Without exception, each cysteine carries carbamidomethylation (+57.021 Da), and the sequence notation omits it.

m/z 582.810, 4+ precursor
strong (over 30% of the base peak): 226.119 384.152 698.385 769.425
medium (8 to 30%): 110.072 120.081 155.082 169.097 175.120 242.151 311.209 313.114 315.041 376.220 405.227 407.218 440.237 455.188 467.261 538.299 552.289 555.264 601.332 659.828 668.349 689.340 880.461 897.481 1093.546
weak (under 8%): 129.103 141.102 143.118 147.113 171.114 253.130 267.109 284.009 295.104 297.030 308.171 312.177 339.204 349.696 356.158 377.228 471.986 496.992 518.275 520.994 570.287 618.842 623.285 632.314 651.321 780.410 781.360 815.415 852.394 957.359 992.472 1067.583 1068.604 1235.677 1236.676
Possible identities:
1. LQAATHQGSGAAPAGIQAPPQSAAK [90%]
Modifications: none | Calculated mass: 2327.1982 Da | Explained intensity: 52% | Cleavages seen: 10 of 24 | Organism: Homo sapiens | Order not fixed by the main ion series: L1-Q2, A3-A12, P13-A14, P20-Q21, S22-A24
Marked peaks:
  110.072 H immonium
  129.103 y1-H2O
  141.102 int(AP-CO)
  143.118 int(GI-CO)
  147.113 y1
  169.097 int(AP)
  171.114 int(GI)
  226.119 int(PQ)
  242.151 b2
  339.204 int(PAGI)
  349.696 y7++
  376.220 y4
  440.237 y9-H2O++
  467.261 b5-H2O
  538.299 int(PAGIQA)
  601.332 y6
  651.321 b15-NH3++
  659.828 b15++
  698.385 y7
  769.425 y8
  880.461 y9-NH3
  897.481 y9
  1067.583 y11
  1093.546 b12
  1235.677 y13

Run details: The sample comes from Homo sapiens. The method of fragmentation was HCD.